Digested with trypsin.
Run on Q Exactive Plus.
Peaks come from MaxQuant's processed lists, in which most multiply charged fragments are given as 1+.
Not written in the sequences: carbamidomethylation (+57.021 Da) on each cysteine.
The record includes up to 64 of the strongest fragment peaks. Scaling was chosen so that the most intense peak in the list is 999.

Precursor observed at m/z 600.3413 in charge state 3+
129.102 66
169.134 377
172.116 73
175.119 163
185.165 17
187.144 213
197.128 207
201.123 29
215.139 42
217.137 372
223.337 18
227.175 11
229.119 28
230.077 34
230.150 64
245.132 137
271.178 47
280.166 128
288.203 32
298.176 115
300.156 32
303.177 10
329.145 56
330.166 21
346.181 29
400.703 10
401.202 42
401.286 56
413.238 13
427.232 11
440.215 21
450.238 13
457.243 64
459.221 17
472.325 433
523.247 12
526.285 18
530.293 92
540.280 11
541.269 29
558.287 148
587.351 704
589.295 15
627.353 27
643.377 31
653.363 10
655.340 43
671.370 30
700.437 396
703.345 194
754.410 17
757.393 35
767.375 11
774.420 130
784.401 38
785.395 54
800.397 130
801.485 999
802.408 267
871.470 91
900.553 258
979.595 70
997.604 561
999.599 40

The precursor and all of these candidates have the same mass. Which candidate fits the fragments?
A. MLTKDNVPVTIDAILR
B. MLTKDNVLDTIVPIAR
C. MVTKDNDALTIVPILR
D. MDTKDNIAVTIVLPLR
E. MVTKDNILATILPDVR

Choice A (MLTKDNVPVTIDAILR). Matching b and y ions: 15 for A, 7 for B, 3 for C, 2 for D and 3 for E.

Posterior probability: 0.99
Matched peaks: 169.134 = internal-VP-CO; 175.119 = y1; 187.144 = internal-LT-CO; 197.128 = internal-VP; 201.123 = internal-VT; 215.139 = internal-LT; 217.137 = a2; 227.175 = internal-IL; 229.119 = internal-ID; 230.077 = internal-DN; 230.150 = internal-TK; 245.132 = b2; 271.178 = y2-NH3; 280.166 = internal-PVT-H2O; 288.203 = y2; 298.176 = internal-PVT; 300.156 = internal-IDA; 329.145 = internal-DNV; 330.166 = internal-TID; 346.181 = b3; 401.202 = internal-TIDA; 401.286 = y3; 413.238 = internal-IDAI; 450.238 = b8(2+); 457.243 = b4-NH3; 459.221 = internal-TKDN; 472.325 = y4; 526.285 = internal-PVTID; 587.351 = y5; 589.295 = b5; 655.340 = b12-H2O(2+); 700.437 = y6; 703.345 = b6; 774.420 = a7; 784.401 = b7-H2O; 785.395 = b7-NH3; 801.485 = y7; 802.408 = b7; 900.553 = y8; 979.595 = y9-H2O; 997.604 = y9